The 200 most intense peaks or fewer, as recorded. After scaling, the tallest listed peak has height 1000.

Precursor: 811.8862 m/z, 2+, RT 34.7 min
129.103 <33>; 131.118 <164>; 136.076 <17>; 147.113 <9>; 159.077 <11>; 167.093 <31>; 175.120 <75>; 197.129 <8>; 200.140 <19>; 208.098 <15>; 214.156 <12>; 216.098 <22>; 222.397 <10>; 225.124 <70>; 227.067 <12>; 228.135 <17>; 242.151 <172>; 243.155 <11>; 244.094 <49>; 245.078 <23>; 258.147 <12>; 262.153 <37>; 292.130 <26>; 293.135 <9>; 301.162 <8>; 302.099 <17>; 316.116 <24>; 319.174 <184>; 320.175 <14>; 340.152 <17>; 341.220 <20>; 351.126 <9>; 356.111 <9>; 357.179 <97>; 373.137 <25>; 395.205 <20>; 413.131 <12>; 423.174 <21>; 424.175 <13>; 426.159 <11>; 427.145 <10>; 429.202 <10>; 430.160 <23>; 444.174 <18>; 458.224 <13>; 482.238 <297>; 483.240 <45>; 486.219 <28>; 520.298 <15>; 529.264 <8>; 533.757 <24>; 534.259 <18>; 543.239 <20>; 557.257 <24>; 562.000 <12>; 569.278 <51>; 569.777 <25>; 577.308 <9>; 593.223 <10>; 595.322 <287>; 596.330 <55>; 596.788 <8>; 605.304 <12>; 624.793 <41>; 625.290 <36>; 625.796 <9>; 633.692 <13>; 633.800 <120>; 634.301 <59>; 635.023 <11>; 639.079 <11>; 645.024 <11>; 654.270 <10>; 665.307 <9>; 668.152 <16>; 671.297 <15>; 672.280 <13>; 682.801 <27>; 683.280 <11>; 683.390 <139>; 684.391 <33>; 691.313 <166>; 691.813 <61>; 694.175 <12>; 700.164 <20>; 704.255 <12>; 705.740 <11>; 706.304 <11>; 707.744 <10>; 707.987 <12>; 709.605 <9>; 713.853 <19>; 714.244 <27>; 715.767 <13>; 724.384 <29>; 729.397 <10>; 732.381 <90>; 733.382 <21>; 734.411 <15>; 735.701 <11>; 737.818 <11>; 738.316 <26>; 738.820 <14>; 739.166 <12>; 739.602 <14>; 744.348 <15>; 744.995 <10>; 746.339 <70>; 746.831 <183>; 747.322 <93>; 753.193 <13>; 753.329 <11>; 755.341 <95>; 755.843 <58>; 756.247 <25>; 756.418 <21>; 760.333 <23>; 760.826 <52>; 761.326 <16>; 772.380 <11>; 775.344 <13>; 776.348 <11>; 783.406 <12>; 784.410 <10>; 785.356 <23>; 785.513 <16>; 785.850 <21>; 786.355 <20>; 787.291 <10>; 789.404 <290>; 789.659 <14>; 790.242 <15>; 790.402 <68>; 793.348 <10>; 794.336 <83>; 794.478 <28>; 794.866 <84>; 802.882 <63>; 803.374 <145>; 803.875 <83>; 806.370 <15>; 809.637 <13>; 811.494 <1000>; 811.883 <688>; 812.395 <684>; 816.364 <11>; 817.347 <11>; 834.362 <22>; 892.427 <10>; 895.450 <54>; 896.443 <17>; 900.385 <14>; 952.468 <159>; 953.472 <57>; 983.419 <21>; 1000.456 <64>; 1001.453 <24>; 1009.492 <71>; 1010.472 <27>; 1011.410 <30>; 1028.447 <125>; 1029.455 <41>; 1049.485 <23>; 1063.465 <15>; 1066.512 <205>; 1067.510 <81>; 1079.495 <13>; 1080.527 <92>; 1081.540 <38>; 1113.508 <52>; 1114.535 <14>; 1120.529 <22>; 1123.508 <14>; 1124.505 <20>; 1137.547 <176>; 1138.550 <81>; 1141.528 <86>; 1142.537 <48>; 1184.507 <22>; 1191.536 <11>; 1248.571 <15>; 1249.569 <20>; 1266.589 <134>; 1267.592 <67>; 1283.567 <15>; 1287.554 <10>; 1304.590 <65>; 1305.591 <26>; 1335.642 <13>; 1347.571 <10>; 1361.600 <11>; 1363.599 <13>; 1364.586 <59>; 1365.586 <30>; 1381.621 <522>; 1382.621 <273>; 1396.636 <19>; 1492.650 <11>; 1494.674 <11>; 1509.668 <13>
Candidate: LQDEANYH(cam)LYGSR
Est. probability: 90%
Could also be: none
Monoisotopic mass: 1621.7485 Da | Precursor mass error: +5.8 ppm | Bond coverage: 12 of 12 | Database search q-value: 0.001 | Taxon: Homo sapiens | Observed mass: 1621.758 Da
Explained peaks: 136.076 = Imm-Y | 175.120 = y1 | 214.156 = a2 | 216.098 = QD-CO internal | 225.124 = b2-NH3 | 227.067 = DE-H2O internal | 242.151 = b2 | 243.155 = b2 isotope | 244.094 = QD internal | 245.078 = DE internal | 262.153 = y2 | 301.162 = y3-H2O | 316.116 = DEA internal | 319.174 = y3 | 320.175 = y3 isotope | 340.152 = b3-NH3 | 357.179 = b3 | 373.137 = QDE internal | 395.205 = y6^2+ | 430.160 = DEAN internal | 444.174 = QDEA internal | 458.224 = a4 | 482.238 = y4 | 483.240 = y4 isotope | 486.219 = b4 | 529.264 = a5 | 533.757 = y8^2+ | 534.259 = y8^2+ isotope | 557.257 = b5 | 569.278 = y9^2+ | 569.777 = y9^2+ isotope | 577.308 = y5-H2O | 595.322 = y5 | 596.330 = y5 isotope | 624.793 = y10-H2O^2+ | 625.290 = y10-H2O^2+ isotope | 625.796 = y10-H2O^2+ 2nd isotope | 633.800 = y10^2+ | 634.301 = YH(cam)LY internal | 654.270 = b6-NH3 | 671.297 = b6 | 682.801 = y11-NH3^2+ | 691.313 = y11^2+ | 691.813 = y11^2+ isotope | 746.339 = y12-H2O^2+ | 746.831 = y12-NH3^2+ | 755.341 = y12^2+ | 755.843 = y12^2+ isotope | 772.380 = y6-NH3 | 789.404 = y6 | 790.402 = y6 isotope | 802.882 = prec-H2O^2+ | 803.374 = prec-NH3^2+ | 803.875 = prec-NH3^2+ isotope | 806.370 = a7 | 811.883 = prec^2+ | 816.364 = b7-H2O | 817.347 = b7-NH3 | 834.362 = b7 | 952.468 = y7 | 953.472 = y7 isotope | 1000.456 = a8 | 1001.453 = a8 isotope | 1011.410 = b8-NH3 | 1028.447 = b8 | 1029.455 = b8 isotope | 1049.485 = y8-NH3 | 1066.512 = y8 | 1067.510 = y8 isotope | 1120.529 = y9-NH3 | 1124.505 = b9-NH3 | 1137.547 = y9 | 1138.550 = y9 isotope | 1141.528 = b9 | 1142.537 = b9 isotope | 1248.571 = y10-H2O | 1249.569 = y10-NH3 | 1266.589 = y10 | 1267.592 = y10 isotope | 1304.590 = b10 | 1305.591 = b10 isotope | 1363.599 = y11-H2O | 1364.586 = y11-NH3 | 1365.586 = y11-NH3 isotope | 1381.621 = y11 | 1382.621 = y11 isotope | 1492.650 = y12-NH3 | 1509.668 = y12

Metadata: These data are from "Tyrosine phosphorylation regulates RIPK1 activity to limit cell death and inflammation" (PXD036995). Taxonomy: Homo sapiens. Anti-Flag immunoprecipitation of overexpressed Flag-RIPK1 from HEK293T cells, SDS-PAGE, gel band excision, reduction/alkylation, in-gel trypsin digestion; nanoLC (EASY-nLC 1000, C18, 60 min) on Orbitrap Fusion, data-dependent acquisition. Experimental condition: strain: HEK293T; material: cells; genotype: overexpression of Flag-tagged human RIPK1; treatment: anti-Flag pull-down of Flag-RIPK1; extract: anti-Flag immunoprecipitate, in-gel tryptic digest. Digestion was done with trypsin. MS2 spectra: HCD, acquired on Orbitrap Fusion.